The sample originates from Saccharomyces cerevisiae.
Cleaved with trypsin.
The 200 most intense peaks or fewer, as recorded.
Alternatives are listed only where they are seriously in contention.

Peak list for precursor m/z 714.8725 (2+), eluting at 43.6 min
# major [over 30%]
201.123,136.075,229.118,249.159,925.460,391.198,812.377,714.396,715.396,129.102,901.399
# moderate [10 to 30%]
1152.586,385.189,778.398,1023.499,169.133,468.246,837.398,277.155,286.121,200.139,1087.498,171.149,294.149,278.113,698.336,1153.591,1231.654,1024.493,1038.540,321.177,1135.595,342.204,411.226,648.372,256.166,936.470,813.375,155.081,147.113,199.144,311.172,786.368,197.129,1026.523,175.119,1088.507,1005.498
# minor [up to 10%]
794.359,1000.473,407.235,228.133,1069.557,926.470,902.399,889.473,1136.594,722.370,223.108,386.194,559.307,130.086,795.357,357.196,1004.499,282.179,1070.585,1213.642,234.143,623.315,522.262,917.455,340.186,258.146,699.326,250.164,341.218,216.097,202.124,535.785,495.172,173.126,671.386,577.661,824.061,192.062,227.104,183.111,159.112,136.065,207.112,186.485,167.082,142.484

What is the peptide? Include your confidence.
LYNLLNTEFSSK
Certainty: 99%

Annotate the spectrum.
[(129.102, "y1-18"), (130.086, "y1-17"), (136.075, "imm. Y"), (147.113, "y1"), (234.143, "y2"), (249.159, "a2"), (250.164, "a2 13C"), (277.155, "b2"), (321.177, "y3"), (341.218, "internal-NLL"), (391.198, "b3"), (468.246, "y4"), (698.336, "y6"), (794.359, "y7-18"), (795.357, "y7-18 13C"), (812.377, "y7"), (813.375, "y7 13C"), (925.460, "y8"), (926.470, "y8 13C"), (1038.540, "y9"), (1152.586, "y10"), (1153.591, "y10 13C")]
Likely interfering peptide: DILSVDYTDIM[Oxidation]K/2 at m/z 714.85, with b2 229.118, y2 294.149, b3 342.204, y4 522.262, y6 786.368, y7 901.399, y9 1087.498